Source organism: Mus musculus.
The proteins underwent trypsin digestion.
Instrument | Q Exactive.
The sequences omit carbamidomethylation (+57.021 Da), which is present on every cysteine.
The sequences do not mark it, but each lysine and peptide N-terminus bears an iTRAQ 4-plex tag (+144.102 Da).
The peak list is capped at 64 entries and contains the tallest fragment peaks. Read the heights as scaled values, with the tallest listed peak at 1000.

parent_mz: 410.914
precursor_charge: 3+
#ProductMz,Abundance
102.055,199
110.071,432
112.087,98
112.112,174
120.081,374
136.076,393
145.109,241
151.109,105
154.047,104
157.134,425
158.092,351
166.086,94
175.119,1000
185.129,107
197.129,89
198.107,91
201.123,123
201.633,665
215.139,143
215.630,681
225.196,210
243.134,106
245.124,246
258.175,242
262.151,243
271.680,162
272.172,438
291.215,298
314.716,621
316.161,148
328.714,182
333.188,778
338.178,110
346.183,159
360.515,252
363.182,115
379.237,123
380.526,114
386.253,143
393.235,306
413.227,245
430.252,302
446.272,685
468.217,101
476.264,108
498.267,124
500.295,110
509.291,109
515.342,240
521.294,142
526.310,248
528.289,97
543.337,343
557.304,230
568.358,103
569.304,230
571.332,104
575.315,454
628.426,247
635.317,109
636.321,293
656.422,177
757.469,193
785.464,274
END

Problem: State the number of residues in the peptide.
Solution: Residue count: 9.

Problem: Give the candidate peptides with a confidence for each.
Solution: RELLELASR, confident, 99%

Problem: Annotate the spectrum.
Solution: [(102.055, "Imm-E"), (112.087, "Imm-R-17"), (145.109, "whole tag"), (151.109, "b1^2+"), (157.134, "int. LA-28"), (158.092, "y1-17"), (175.119, "y1"), (185.129, "int. LA"), (215.139, "int. EL-28"), (215.630, "b2^2+"), (243.134, "int. EL"), (245.124, "y2-17"), (262.151, "y2"), (272.172, "b3^2+"), (316.161, "y3-17"), (328.714, "b4^2+"), (333.188, "y3"), (393.235, "b5^2+"), (413.227, "b2-17"), (430.252, "b2"), (446.272, "y4"), (515.342, "a3"), (526.310, "b3-17"), (543.337, "b3"), (557.304, "y5-18"), (575.315, "y5"), (628.426, "a4"), (656.422, "b4"), (757.469, "a5"), (785.464, "b5")]

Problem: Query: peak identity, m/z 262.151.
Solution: m/z 262.151 is assigned as y2, that is, the last 2 residues (SR), charge 1+.

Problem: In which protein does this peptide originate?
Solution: Vigilin (Hdlbp, Q8VDJ3), residues 495 to 503.

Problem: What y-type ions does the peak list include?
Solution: y1, y2, y3, y4 and y5.

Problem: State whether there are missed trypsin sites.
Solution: No cut occurred after R1, so the count is 1.